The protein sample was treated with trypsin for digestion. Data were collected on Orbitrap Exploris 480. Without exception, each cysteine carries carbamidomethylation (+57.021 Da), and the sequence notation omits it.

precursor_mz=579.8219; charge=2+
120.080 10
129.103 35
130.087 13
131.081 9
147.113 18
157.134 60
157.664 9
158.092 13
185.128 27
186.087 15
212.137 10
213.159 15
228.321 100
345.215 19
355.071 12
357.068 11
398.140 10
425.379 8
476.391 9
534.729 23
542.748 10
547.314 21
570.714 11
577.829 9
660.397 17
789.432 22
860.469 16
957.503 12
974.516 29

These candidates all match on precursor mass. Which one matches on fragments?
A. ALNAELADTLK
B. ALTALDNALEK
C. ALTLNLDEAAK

The answer is ALNAELADTLK, option A. Matched b and y fragment ions: 7 for A, 3 for B and 3 for C.

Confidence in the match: 0.99
Annotation: 147.11 [y1], 547.31 [y5], 660.40 [y6], 789.43 [y7], 860.47 [y8], 974.52 [y9], 185.13 [b2], 129.10 [y1-H2O], 130.09 [y1-NH3], 957.50 [y9-NH3], 157.13 [a2], 158.09 [int NA-CO], 186.09 [int NA]